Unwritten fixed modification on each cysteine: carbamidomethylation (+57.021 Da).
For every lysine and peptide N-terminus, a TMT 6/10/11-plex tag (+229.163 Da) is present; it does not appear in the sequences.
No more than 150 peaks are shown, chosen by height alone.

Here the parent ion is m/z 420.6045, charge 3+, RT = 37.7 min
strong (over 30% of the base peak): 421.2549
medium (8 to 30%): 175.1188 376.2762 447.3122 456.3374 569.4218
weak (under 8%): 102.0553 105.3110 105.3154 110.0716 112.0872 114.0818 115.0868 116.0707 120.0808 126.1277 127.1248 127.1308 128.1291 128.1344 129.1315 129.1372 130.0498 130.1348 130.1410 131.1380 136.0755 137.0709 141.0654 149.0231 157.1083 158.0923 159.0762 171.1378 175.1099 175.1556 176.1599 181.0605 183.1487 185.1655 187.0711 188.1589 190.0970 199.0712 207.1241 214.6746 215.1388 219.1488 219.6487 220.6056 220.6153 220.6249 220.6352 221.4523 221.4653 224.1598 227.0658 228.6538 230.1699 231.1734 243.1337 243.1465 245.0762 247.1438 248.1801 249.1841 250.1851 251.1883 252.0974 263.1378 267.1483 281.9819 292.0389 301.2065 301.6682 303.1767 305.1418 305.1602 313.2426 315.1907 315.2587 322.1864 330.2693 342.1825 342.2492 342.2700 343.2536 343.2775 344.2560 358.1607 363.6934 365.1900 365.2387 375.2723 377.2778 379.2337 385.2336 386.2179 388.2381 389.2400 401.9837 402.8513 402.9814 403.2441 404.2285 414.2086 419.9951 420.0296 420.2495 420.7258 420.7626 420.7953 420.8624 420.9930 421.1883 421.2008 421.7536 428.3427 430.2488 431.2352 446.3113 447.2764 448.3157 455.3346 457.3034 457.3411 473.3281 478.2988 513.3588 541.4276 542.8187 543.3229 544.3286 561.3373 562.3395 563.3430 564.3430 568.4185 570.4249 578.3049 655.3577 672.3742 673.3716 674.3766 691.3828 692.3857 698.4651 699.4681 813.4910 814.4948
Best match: IILEDAK
Confidence in the match: secure, 98%
Alternatives: none
Mods: only the fixed ones; Molecular formula: C52[13C]8H104N10[15N]2O16; Error: +1.1 ppm; Intensity explained: 41%; Bonds covered: 6 of 6; From protein: 3-methyl-2-oxobutanoate hydroxymethyltransferase (panB, A0A6P1Z9Z6); Protein positions: 164-170; Protein's organism: Oceanidesulfovibrio marinus
Fragment ions: {"376.2762": "y1", "447.3122": "y2", "224.1598": "y2²⁺", "562.3395": "y3", "691.3828": "y4", "343.2536": "b1", "456.3374": "b2", "569.4218": "b3", "698.4651": "b4", "813.4910": "b5", "544.3286": "y3-H2O", "673.3716": "y4-H2O", "315.2587": "a1", "428.3427": "a2", "541.4276": "a3", "159.0762": "int DA-CO", "187.0711": "int DA", "215.1388": "int LE-CO", "227.0658": "int ED-H2O", "243.1337": "int LE", "245.0762": "int ED", "358.1607": "int LED", "102.0553": "imm. E", "230.1699": "cleaved tag", "126.1277": "tag reporter", "127.1248": "tag reporter", "127.1308": "tag reporter", "128.1291": "tag reporter", "128.1344": "tag reporter", "129.1315": "tag reporter", "129.1372": "tag reporter", "130.1348": "tag reporter", "130.1410": "tag reporter", "131.1380": "tag reporter", "231.1734": "cleaved tag isotope", "344.2560": "b1 isotope", "377.2778": "y1 isotope", "448.3157": "y2 isotope", "457.3411": "b2 isotope", "563.3430": "y3 isotope", "564.3430": "y3 2nd isotope", "570.4249": "b3 isotope", "674.3766": "y4-H2O isotope", "692.3857": "y4 isotope", "699.4681": "b4 isotope", "814.4948": "b5 isotope"}

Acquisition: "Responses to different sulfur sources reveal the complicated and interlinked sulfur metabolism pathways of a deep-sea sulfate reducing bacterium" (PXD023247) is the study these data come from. The biological material was derived from Oceanidesulfovibrio marinus. Sample conditions: run type: fraction series; strain: CS1; material: cells. Enzymatic digestion was performed using trypsin. The spectra come from Q Exactive Plus, and fragmentation was by HCD.